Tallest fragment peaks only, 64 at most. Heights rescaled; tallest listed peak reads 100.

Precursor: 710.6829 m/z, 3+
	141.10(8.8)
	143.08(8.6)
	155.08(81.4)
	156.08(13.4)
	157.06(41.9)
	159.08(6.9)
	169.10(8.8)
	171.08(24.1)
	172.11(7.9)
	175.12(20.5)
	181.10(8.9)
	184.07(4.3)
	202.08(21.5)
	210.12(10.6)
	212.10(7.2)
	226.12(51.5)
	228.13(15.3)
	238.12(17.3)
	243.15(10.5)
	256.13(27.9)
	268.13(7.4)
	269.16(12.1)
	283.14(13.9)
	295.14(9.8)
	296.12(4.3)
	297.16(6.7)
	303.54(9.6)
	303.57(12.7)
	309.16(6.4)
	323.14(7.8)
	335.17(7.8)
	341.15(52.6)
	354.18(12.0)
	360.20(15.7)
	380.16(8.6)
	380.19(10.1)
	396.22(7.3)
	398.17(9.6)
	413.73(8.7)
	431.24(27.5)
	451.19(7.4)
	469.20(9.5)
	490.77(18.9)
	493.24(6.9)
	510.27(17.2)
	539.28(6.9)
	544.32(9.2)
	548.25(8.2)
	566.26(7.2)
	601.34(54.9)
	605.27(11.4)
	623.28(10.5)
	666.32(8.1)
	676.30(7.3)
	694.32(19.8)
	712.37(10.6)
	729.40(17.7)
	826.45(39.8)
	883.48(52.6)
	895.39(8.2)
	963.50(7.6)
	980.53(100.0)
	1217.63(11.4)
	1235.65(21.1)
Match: (cam)-GSPGADGPAGAPGTPGPQGIAGQR, probability 0.40; or something unlisted, probability 0.60
Fragment assignments: y1 +R at 175.12; y3 +GQ at 360.20; y4 +A at 431.24; y5 +I at 544.32; y6 +G at 601.34; y7 +Q at 729.40; y8 +P at 826.45; y8++ at 413.73; y9 +G at 883.48; y10 +P at 980.53; y10++ at 490.77; y13 +PGT at 1235.65; b2 +(cam)-GS at 202.08; b11 at 895.39; y7-NH3 at 712.37; y10-NH3 at 963.50; y13-H2O at 1217.63; b2-H2O at 184.07; int(PA-CO) at 141.10; int(PG) at 155.08; int(GT) at 159.08; int(PA) at 169.10; int(PQ) at 226.12; int(PGT-H2O) at 238.12; int(PGT) at 256.13; int(GPQ) at 283.14; int(PAGA) at 297.16; int(PGAD) at 341.15; int(PGPQ) at 380.19; int(PQGI) at 396.22; int(PGADG) at 398.17

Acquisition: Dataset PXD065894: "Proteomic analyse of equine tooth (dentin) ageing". The sample derives from Equus caballus. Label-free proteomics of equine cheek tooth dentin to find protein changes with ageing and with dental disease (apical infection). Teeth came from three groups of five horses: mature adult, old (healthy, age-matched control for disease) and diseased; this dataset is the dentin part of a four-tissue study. Experimental condition: material: dentin. Peptides were produced with trypsin as the protease. Instrument of acquisition: Q Exactive HF.